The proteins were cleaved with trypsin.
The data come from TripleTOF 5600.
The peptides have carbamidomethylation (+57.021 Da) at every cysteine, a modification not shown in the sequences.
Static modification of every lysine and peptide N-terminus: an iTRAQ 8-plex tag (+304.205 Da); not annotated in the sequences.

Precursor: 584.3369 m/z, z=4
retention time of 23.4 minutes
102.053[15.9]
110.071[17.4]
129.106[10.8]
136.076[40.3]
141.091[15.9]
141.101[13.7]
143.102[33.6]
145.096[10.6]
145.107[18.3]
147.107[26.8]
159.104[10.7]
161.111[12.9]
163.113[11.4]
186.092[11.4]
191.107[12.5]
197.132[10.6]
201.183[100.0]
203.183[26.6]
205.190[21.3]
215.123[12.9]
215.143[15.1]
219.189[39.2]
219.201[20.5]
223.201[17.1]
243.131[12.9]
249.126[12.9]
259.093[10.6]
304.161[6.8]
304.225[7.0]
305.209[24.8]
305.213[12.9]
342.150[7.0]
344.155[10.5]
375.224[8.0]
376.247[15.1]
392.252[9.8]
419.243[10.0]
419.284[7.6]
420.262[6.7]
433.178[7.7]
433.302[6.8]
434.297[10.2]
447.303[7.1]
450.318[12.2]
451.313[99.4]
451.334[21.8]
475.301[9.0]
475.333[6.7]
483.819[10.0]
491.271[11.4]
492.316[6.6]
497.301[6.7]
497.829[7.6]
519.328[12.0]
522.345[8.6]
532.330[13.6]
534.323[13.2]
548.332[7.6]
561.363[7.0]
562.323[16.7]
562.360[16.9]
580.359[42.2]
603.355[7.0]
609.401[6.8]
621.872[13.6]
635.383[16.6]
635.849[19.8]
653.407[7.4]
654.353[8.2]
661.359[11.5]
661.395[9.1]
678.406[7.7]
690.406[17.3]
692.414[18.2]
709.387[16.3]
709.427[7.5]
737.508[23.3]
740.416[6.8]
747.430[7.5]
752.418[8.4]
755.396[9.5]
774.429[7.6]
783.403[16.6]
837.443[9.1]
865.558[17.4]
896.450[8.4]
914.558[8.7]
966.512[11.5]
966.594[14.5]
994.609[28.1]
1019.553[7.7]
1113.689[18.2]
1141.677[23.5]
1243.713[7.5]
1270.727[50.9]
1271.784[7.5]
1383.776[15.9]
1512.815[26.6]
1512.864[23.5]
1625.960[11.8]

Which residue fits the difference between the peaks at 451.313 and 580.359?
The gap is 129.046, which matches glutamate (E), residue mass 129.043.

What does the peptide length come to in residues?
Number of residues: 11.

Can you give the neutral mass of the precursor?
Using (m/z − 1.00728) × 4, the mass is 2333.318 Da.

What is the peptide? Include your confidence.
KQEFELELEEK (confidence 99%)

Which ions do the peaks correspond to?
[(305.213, "whole tag"), (434.297, "y(1)-17"), (451.313, "y(1)"), (562.360, "y(2)-18"), (580.359, "y(2)"), (692.414, "b(6)^2"), (737.508, "b(1)"), (865.558, "b(2)"), (994.609, "b(3)"), (1113.689, "a(4)"), (1141.677, "b(4)"), (1270.727, "b(5)"), (1512.864, "b(7)"), (1625.960, "b(8)")]

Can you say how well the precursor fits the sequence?
Theoretical m/z = 584.3384, thus error = -2.6 ppm.